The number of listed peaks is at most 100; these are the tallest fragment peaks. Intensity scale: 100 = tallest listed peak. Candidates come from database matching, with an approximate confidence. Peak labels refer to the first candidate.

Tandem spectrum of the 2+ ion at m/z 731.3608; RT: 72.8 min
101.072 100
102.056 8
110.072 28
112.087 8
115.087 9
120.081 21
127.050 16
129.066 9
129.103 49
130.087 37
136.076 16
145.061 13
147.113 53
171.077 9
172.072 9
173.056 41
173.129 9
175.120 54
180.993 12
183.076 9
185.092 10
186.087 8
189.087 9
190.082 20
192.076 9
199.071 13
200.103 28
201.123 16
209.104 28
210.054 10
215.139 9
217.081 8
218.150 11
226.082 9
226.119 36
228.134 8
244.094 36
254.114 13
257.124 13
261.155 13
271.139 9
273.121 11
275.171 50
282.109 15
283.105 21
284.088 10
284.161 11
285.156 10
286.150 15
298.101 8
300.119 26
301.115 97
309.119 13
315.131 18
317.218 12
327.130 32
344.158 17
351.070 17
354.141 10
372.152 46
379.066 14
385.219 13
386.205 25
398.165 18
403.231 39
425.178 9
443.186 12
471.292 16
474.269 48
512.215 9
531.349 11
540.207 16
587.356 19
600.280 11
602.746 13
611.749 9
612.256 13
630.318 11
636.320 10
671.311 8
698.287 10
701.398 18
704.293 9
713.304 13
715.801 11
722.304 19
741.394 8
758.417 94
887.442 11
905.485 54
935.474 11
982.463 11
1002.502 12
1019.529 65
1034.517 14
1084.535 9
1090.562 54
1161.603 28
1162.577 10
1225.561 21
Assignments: 147.113: y1 +K | 218.150: y2 +A | 275.171: y3 +G | 403.231: y4 +Q | 474.269: y5 +A | 587.356: y6 +L | 701.398: y7 +N | 758.417: y8 +G | 905.485: y9 +F | 1019.529: y10 +N | 1090.562: y11 +A | 1161.603: y12 +A | 173.056: b2 +GD | 301.115: b3 +Q | 372.152: b4 +A | 443.186: b5 +A | 129.103: y1-H2O | 130.087: y1-NH3 | 201.123: y2-NH3 | 385.219: y4-H2O | 386.205: y4-NH3 | 741.394: y8-NH3 | 1002.502: y10-NH3 | 283.105: b3-H2O | 284.088: b3-NH3 | 354.141: b4-H2O | 425.178: b5-H2O | 540.207: b6-NH3 | 145.061: a2 | 273.121: a3 | 344.158: a4 | 129.066: internal-GA | 172.072: internal-GN | 186.087: internal-AN | 200.103: internal-QA | 228.134: internal-NL | 244.094: internal-DQ | 257.124: internal-AAN | 271.139: internal-QAA | 285.156: internal-GNL | 315.131: internal-DQA | 101.072: immonium Q | 120.081: immonium F
Assignment: GDQAANFGNLAQGAK (confidence 0.99)
Modifications: none; Elemental formula: C61H96N20O22; Calculated mass: 1460.7008 Da; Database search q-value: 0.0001; Protein's organism: Caenorhabditis elegans

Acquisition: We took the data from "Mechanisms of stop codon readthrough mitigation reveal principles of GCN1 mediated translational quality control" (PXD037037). Organisms in this study: Caenorhabditis elegans and Homo sapiens. Cleavage enzyme: trypsin. Recorded with HCD fragmentation (instrument: Q Exactive HF).